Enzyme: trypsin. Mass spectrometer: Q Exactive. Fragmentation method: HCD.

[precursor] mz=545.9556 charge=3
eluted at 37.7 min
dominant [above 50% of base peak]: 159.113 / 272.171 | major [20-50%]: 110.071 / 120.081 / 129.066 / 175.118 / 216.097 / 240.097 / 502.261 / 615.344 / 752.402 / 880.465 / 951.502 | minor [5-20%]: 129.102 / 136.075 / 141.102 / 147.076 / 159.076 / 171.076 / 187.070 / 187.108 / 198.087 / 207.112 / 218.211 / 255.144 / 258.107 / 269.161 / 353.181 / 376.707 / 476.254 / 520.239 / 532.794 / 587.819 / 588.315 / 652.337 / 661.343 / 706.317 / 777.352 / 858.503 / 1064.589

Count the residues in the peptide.
A total of 15 residues.

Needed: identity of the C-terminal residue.
Arginine [R].

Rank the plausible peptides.
GASVEQLAQHLTEPR
Chance of being right: 99%

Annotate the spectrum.
175.118 y1+; 272.171 y2+; 502.261 y4+; 615.344 y5+; 752.402 y6+; 376.707 y6++; 880.465 y7+; 951.502 y8+; 476.254 y8++; 1064.589 y9+; 532.794 y9++; 661.343 y11++; 129.066 b2+; 216.097 b3+; 255.144 y2-NH3+; 587.819 y10-H2O++; 588.315 y10-NH3++; 652.337 y11-H2O++; 198.087 b3-H2O+; 159.076 int AS; 159.113 int SV-CO; 187.108 int SV; 240.097 int EQ-H2O; 258.107 int EQ; 110.071 immonium H

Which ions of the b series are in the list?
b2 and b3.

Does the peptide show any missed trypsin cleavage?
None present.